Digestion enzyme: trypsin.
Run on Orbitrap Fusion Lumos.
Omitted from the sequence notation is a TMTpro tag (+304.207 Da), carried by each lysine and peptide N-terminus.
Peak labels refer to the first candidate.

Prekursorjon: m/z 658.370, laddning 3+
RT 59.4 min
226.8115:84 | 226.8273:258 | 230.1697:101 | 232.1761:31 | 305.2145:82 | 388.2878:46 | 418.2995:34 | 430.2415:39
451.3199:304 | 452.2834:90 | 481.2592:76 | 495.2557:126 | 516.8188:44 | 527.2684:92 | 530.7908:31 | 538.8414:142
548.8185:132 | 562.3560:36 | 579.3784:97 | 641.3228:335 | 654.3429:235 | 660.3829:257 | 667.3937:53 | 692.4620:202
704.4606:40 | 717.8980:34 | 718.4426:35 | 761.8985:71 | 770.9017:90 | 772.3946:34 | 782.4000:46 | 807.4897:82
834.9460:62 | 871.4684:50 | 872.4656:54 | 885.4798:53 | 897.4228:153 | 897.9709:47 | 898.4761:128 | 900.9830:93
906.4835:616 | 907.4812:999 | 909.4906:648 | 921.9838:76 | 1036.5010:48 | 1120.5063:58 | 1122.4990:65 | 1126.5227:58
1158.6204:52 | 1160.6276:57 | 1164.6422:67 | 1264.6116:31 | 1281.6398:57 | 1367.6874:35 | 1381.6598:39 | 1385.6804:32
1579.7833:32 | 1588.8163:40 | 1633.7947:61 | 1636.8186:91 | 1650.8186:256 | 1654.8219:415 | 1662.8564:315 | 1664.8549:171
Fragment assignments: y_1 at 451.3199 | y_2 at 579.3784 | y_3 at 692.4620 | y_4 at 807.4897 | y_6^2 at 538.8414 | y_8^2 at 660.3829 | y_9^2 at 717.8980 | b_1 at 452.2834 | b_3 at 654.3429 | b_4 at 782.4000 | b_5 at 897.4228 | b_6^2 at 527.2684 | b_8 at 1281.6398 | b_8^2 at 641.3228 | b_10^2 at 761.8985 | y_2-NH3 at 562.3560 | b_6-NH3 at 1036.5010 | b_8-NH3 at 1264.6116 | cleaved tag at 305.2145
Sequence: FSDQDRIDLQK
P(correct): 99%
Modified residues: only the fixed ones; Explained intensity: 29%; Bond coverage: 10 of 10; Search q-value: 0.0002; Neutral mass: 1972.088 Da